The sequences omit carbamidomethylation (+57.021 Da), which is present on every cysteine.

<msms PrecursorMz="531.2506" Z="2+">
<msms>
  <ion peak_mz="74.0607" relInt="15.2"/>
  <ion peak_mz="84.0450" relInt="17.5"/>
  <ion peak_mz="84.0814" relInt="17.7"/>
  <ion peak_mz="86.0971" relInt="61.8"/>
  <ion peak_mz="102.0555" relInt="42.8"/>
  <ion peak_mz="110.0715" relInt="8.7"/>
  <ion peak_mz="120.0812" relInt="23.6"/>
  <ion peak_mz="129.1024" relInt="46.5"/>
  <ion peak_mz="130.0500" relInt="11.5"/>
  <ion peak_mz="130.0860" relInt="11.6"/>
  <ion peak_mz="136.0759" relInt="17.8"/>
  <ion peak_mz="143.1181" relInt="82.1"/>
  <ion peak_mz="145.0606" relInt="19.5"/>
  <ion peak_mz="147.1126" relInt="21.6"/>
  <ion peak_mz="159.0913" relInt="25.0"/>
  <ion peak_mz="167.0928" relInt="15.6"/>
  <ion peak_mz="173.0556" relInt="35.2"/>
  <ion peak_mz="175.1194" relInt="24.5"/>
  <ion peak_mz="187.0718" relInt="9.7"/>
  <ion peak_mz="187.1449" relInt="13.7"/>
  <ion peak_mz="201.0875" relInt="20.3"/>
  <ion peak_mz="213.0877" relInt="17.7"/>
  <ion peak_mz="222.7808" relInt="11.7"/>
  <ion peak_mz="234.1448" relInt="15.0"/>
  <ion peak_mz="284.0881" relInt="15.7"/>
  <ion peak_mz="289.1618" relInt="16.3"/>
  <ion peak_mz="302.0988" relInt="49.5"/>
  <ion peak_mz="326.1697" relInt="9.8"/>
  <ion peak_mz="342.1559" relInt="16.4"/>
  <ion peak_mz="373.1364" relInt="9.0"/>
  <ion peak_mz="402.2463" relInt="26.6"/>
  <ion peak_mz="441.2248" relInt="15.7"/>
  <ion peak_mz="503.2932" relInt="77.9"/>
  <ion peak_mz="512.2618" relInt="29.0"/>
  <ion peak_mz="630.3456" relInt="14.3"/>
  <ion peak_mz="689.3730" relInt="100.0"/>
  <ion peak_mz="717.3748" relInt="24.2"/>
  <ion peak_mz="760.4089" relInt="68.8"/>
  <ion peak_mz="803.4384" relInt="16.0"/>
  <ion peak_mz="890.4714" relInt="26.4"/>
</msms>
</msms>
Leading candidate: DGEAWTLNR (90%)
PTMs: none
Intensity explained: 58%
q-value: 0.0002
Residues whose order the peaks leave open: D1-G2
Fragment matches: 175.1194 y1; 289.1618 y2; 402.2463 y3; 503.2932 y4; 689.3730 y5; 760.4089 y6; 173.0556 b2; 302.0988 b3; 373.1364 b4; 284.0881 b3-18; 145.0606 a2; 187.0718 internal-GE; 201.0875 internal-EA; 74.0607 imm(T); 84.0450 imm(E-18); 86.0971 imm(L/I); 102.0555 imm(E); 159.0913 imm(W)

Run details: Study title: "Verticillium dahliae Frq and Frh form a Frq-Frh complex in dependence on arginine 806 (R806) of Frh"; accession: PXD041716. The specimen is from Verticillium dahliae JR2. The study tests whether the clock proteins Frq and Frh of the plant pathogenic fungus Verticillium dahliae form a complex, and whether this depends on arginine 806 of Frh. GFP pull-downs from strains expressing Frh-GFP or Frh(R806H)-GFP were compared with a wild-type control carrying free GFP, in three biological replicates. Experimental condition: strain: JR2; material: mycelium; medium: simulated xylem medium; time: 2 days; extract: GFP pull-down eluate. Cleavage enzyme: trypsin. Instrument = Q Exactive HF. Note that fragments of known charge are reported as if singly charged.